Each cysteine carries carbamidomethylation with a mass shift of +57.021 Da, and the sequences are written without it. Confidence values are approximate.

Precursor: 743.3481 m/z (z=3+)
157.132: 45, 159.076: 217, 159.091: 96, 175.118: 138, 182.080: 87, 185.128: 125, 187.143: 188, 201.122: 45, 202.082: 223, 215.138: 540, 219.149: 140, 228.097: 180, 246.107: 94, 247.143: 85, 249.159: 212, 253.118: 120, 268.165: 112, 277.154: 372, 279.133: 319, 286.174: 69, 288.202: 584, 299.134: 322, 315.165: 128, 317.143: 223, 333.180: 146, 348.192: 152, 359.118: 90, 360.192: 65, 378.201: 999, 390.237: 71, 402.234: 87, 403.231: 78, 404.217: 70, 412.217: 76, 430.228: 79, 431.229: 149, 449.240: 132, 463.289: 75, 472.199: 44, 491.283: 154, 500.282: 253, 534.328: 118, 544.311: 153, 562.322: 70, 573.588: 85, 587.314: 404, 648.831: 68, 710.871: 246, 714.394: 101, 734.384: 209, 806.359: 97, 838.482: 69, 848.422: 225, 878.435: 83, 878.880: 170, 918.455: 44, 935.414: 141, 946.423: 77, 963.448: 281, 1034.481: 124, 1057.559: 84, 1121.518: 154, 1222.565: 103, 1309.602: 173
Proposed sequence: SASAISSDSISTSADNFSPDLR (0.99)
Elemental formula: C91H146N26O39 | Calculated mass: 2227.0240 Da | Precursor mass error: -0.7 ppm | Intensity explained: 39% | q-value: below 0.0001 | Source protein: Phosphatidylinositol-3,5-bisphosphate 3-phosphatase MTMR2 (Mtmr2, Q9Z2D1) | Organism: Mus musculus
What each peak is:
  288.202 y2
  587.314 y5
  299.134 b4-H2O
  963.448 y8
  500.282 y4
  848.422 y7
  317.143 b4
  159.076 b2
  734.384 y6
  228.097 b3-H2O
  1309.602 y12
  1121.518 y10
  175.118 y1
  1034.481 y9
  1222.565 y11
  806.359 b9
  246.107 b3
  402.234 a5
  430.228 b5
  403.231 y3
  946.423 y8-NH3
  412.217 b5-H2O

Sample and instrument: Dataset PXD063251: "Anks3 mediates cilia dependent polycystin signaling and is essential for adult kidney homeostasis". Origin (species): Mus musculus. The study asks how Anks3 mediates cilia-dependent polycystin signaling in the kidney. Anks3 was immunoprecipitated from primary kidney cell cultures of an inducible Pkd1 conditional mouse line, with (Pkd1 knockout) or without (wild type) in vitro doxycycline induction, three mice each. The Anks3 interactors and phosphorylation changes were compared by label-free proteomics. Conditions of this sample: strain: Pkd1 flox/flox; Pax8rtTA; TetOCre; material: primary kidney cell culture; extract: anti-Anks3 immunoprecipitate, 75 kDa gel band. Enzymatic digestion was performed using trypsin. Instrument used: Q Exactive Plus.